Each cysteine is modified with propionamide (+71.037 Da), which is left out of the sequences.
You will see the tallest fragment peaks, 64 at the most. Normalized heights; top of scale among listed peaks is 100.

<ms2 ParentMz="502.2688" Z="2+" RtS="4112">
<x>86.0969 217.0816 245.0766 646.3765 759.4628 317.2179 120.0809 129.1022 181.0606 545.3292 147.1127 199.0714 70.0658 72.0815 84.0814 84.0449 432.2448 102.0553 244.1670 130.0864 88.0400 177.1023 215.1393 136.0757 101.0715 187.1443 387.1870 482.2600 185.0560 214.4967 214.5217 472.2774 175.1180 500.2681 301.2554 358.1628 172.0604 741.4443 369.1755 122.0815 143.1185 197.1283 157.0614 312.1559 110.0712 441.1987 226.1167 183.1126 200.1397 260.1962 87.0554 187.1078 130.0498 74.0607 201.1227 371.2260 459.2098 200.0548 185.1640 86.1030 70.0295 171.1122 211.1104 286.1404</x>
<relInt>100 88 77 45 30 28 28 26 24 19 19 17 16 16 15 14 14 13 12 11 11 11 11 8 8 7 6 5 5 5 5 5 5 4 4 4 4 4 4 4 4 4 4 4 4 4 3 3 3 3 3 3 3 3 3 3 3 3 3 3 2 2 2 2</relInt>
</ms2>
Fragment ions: y1+ = 147.11; y2+ = 260.20; y3+ = 317.22; y4+ = 432.24; y5+ = 545.33; y6+ = 646.38; y7+ = 759.46; b2+ = 245.08; b3+ = 358.16; b4+ = 459.21; y1-H2O+ = 129.10; y1-NH3+ = 130.09; y7-H2O+ = 741.44; y7-H2O++ = 371.23; b4-H2O+ = 441.20; a1+ = 88.04; a2+ = 217.08; int GI-CO = 143.12; int GI = 171.11; int LT-CO = 187.14; int LT-H2O = 197.13; int LT = 215.14; int LDG = 286.14; int TLDG = 387.19; T immonium = 74.06; E-H2O immonium = 84.04; K-NH3 immonium = 84.08; L/I immonium = 86.10; E immonium = 102.06
First choice: DELTLDGIK
Estimated confidence: 99%
Other contenders: nothing close
Formula: C43H74N10O17 | Cleavages seen: 7 of 8 | Neutral mass: 1002.523 Da

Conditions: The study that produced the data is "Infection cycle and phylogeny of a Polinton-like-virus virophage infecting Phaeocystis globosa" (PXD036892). Sample conditions: method: Q Exactive HF. The protease here was trypsin. The technique used to fragment the peptides was HCD.